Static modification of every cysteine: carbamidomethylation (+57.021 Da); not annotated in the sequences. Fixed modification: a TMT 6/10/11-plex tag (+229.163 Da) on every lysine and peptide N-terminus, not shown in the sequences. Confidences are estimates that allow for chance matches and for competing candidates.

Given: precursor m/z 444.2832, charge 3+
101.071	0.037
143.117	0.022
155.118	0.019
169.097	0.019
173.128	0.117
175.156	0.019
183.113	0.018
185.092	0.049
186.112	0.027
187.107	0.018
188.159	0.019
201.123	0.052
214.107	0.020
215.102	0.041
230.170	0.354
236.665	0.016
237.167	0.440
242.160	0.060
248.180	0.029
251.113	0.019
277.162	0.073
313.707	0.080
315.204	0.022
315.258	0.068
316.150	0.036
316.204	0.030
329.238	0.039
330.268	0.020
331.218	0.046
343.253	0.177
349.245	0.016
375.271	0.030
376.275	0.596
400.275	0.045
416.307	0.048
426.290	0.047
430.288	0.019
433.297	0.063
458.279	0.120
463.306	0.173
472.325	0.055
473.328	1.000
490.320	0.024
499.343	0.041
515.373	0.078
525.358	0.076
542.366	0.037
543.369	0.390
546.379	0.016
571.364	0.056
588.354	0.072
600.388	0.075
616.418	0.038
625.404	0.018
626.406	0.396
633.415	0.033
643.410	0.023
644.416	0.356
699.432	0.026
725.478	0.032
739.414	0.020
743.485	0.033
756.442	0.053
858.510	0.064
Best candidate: LTVTVDPK
Match confidence: 99%
Alternative assignments: n/a
Mods: only the fixed ones
Molecular formula: C55[13C]8H109N11[15N]2O17
Monoisotopic mass: 1329.8273 Da
Mass error: +0.3 ppm
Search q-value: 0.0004
Source protein: Vigilin (HDLBP, P81021)
Position in protein: 1057-1064
Species: Gallus gallus
Measured neutral mass: 1329.828 Da
Order not fixed by the main ion series: T2-V3
Fragment ions: y2 = 473.328, y1 = 376.275, y2^2 = 237.167, b4-H2O = 626.406, b3 = 543.369, b4 = 644.416, intact tag = 230.170, b1 = 343.253, internal-TV-CO = 173.128, a3 = 515.373, b3-H2O = 525.358, y3 = 588.354, a1 = 315.258, b6 = 858.510, internal-TV = 201.123, a2 = 416.307, b2-H2O = 426.290, internal-VD = 215.102, a4 = 616.418, internal-TVD = 316.150, b5 = 743.485, b5-H2O = 725.478, internal-VD-CO = 187.107, internal-TV-H2O = 183.113

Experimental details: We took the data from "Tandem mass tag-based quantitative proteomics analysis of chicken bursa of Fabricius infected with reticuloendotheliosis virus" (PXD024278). Organism: Gallus gallus. Recorded for this sample: strain: specific-pathogen-free chicken; material: bursa of Fabricius; fraction: 5. Digest: trypsin. Instrument: Q Exactive Plus (fragmentation by HCD).